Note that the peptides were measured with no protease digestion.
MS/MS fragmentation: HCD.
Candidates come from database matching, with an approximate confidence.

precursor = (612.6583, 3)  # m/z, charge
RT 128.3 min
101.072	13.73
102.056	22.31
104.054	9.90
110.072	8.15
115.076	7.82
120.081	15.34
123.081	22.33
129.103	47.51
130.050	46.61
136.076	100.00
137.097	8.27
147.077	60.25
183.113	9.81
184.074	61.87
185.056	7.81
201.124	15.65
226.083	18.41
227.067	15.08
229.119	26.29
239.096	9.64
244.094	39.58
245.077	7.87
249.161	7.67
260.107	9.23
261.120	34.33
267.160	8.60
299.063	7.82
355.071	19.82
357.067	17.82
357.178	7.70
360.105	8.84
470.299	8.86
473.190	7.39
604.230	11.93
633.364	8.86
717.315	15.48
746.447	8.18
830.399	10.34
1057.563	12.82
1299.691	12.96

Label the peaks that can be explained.
147.077	y1 +Q
261.120	y2 +N
229.119	b2 +LD
473.190	b4 +ED
604.230	b5 +M
717.315	b6 +L
830.399	b7 +L
1057.563	b9 +KV
1299.691	b11 +LE
130.050	y1-NH3
244.094	y2-NH3
357.178	y3-NH3
201.124	a2
227.067	int DE-H2O
245.077	int DE
360.105	int DED
470.299	int KVLE
101.072	imm. Q
102.056	imm. E
104.054	imm. M
136.076	imm. Y

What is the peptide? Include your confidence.
LDEDMLLKVLEYLNQ 99%

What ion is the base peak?
At m/z 136.076 the ion is imm. Y, which denotes the immonium ion of tyrosine.

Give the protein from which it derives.
Secretogranin-2 (Scg2, Q03517), residues 585 to 599.

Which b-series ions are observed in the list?
b2, b4, b5, b6, b7, b9 and b11.

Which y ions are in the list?
y1 and y2.